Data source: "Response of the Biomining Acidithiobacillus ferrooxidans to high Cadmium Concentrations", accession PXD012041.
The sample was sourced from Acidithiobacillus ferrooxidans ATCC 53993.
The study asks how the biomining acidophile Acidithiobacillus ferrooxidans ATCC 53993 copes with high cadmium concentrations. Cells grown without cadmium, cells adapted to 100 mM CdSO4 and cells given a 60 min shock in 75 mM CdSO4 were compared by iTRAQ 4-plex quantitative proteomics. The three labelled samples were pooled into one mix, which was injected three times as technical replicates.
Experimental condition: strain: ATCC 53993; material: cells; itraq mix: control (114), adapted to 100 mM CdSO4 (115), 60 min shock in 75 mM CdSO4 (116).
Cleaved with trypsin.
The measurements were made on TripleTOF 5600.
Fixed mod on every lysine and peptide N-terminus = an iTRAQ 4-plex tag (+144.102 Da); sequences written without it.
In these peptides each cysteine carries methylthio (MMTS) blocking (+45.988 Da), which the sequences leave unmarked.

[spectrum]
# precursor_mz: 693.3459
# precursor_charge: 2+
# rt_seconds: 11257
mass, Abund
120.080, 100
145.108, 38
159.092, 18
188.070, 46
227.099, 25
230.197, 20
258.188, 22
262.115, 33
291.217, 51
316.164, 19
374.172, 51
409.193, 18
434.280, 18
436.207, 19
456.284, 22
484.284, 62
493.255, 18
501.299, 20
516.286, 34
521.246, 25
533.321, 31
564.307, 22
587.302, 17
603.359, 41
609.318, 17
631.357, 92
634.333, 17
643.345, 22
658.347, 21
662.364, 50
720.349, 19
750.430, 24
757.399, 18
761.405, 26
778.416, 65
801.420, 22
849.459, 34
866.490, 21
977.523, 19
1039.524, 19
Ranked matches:
- LPEFFAQFGW | very strong, 99%
Chemical formula: C68[13C]3H92N13[15N]O15
Precursor mass error: -11.9 ppm
Matched intensity: 49%
Bonds covered: 6 of 9
Measured neutral mass: 1384.677 Da
What each peak is: 120.080 -> imm(F), 631.357 -> b4, 778.416 -> b5, 484.284 -> b3, 374.172 -> int PEF, 603.359 -> a4, 145.108 -> whole tag, 849.459 -> b6, 262.115 -> y2, 750.430 -> a5, 230.197 -> a1, 977.523 -> b7, 409.193 -> y3, 159.092 -> imm(W)